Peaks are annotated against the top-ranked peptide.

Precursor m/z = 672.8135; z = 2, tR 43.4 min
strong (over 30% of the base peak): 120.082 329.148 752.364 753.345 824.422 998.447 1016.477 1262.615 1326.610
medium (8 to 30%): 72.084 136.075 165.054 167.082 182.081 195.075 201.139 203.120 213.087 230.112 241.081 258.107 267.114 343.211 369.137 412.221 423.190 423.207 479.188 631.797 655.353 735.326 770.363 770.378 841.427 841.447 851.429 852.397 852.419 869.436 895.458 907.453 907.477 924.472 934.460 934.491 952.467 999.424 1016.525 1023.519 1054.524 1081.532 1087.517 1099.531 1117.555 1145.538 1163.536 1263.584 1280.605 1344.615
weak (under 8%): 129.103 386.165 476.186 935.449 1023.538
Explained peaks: y1 = 182.081 | y2 = 329.148 | y3 = 476.186 | y8 = 1087.517 | b2 = 258.107 | b3 = 386.165 | b5 = 655.353 | b6 = 770.378 | b7 = 869.436 | b8 = 1016.477 | b9 = 1163.536 | y7-CH4SO = 895.458 | y8-CH4SO = 1023.519 | b2-NH3 = 241.081 | b3-NH3 = 369.137 | b6-H2O = 752.364 | b6-NH3 = 753.345 | b7-H2O = 851.429 | b7-NH3 = 852.419 | b9-H2O = 1145.538 | a2 = 230.112 | a7 = 841.447 | p = 1344.615 | imm. F = 120.082 | imm. Y = 136.075
Ranking: {"QEQLRDVM(+15.99)FY": 0.99}
Formula: C59H89N15O19S
Explained intensity: 44%
From protein: BRCA1-associated protein (BRAP, Q7Z569)
Organism: Homo sapiens
Precursor neutral mass: 1343.612 Da
Order not shown by the fragments: Q1-E2, L4-R5

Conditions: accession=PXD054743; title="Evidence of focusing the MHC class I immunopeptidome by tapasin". Sample origin: Homo sapiens. Sample conditions: strain: LCL 721.220; material: B-lymphoblast cell line; genotype: HLA-B*44:02 with tapasin; extract: MHC class I immunoaffinity purified peptides, acid eluted; fraction: 3. Sample preparation did not include digestion with a protease. The instrument was TripleTOF 5600.